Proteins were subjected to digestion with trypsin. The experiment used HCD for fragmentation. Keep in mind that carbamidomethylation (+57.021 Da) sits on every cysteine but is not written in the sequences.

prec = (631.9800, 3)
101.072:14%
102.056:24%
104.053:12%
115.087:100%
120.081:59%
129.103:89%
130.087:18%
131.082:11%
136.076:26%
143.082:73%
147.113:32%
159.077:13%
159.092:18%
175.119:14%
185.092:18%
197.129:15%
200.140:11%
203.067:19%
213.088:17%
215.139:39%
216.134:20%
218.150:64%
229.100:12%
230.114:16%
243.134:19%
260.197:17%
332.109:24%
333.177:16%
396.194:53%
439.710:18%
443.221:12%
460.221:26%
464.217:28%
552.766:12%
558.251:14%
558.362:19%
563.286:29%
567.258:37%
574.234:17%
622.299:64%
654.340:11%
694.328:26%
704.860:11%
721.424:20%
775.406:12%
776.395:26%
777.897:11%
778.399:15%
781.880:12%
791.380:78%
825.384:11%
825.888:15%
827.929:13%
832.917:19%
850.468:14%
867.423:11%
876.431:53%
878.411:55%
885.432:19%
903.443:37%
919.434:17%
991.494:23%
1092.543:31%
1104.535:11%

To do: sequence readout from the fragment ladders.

The precursor is at m/z 631.9800, its charge is 3+, and its neutral mass is 1892.918 Da.

y series, C-terminal residue first, counted from water plus a proton (19.018):
y1 147.113: +128.095 = K
y2 218.150: +71.037 = A
y3 333.177: +115.027 = D
y4 464.217: +131.040 = M
y5 563.286: +99.069 = V
y6 694.328: +131.042 = M
y7 791.380: +97.052 = P
y8 878.411: +87.031 = S
y9 991.494: +113.083 = L/I
y10 1092.543: +101.049 = T
MH+ - last y ion: 801.38 = a gap (residues unknown)

b ions read from the N-terminal end; the starting point is a proton (1.007):
b2 143.082: +142.075 = maybe A + A
b3 230.114: +87.032 = S
b? 903.443: +673.329 = a gap (residues unknown)

The complement of y 1092.543 lies 572.28 from b 230.114: a gap (residues unknown)

Result: [142.075 Da]S[572.28 Da]TLSPMVMDAK, incomplete where a mass is shown. L stands for leucine or isoleucine, which have the same mass.

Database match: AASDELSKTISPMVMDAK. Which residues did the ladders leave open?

142.075: AA, 142.074 by calculation
572.28: DELSK, 572.281 by calculation
Its calculated mass is 1892.922 Da, and the precursor gives 1892.918.

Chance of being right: 99%
Labelled peaks:
115.087	a2
129.103	y1-H2O
791.380	y7
143.082	b2
218.150	y2
878.411	y8
876.431	y16²⁺
396.194	y7²⁺
215.139	internal TI
903.443	b9
147.113	y1
1092.543	y10
563.286	y5
464.217	y4
694.328	y6
332.109	internal SDE
102.056	E immonium
991.494	y9
216.134	internal SK
885.432	b9-H2O
832.917	y15²⁺
203.067	internal SD
243.134	internal EL
439.710	y8²⁺
130.087	y1-NH3
185.092	internal SP
574.234	internal PMVMD
230.114	b3
333.177	y3
197.129	internal TI-H2O
159.077	internal AS
104.053	M immonium
229.100	internal PM
443.221	b9-H2O²⁺
775.406	y14²⁺
867.423	y16-H2O²⁺
654.340	y12²⁺
131.082	internal AS-CO
200.140	y2-H2O